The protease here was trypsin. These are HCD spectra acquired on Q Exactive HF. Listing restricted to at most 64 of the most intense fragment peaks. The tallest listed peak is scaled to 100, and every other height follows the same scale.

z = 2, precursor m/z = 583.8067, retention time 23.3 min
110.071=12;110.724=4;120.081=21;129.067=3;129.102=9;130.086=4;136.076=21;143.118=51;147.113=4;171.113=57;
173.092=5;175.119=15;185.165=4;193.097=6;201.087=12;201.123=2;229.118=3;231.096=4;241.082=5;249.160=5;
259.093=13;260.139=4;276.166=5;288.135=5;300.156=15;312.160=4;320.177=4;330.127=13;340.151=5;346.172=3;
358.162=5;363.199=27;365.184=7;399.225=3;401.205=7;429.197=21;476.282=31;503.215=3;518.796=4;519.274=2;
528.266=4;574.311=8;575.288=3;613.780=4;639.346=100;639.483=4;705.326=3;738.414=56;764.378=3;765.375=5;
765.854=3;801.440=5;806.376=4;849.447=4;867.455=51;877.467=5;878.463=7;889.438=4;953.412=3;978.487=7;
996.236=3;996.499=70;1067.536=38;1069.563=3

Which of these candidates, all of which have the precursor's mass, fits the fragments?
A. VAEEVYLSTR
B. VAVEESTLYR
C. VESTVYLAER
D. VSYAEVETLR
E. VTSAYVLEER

Answer: A
For the b and y ions, the match counts are 14 for A, 8 for B, 3 for C, 2 for D and 3 for E.

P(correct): 99%
Assignments:
136.076 → immonium Y
143.118 → a2
171.113 → b2
173.092 → internal AE-CO
175.119 → y1
201.087 → internal AE
201.123 → internal LS
229.118 → internal EV
231.096 → internal EE-CO
241.082 → internal EE-H2O
259.093 → internal EE
276.166 → y2
300.156 → b3
320.177 → y5++
330.127 → internal AEE
340.151 → internal EEV-H2O
346.172 → y3-NH3
358.162 → internal EEV
363.199 → y3
401.205 → a4
429.197 → b4
476.282 → y4
528.266 → b5
575.288 → prec-NH3++
639.346 → y5
738.414 → y6
849.447 → y7-H2O
867.455 → y7
978.487 → y8-H2O
996.499 → y8
1067.536 → y9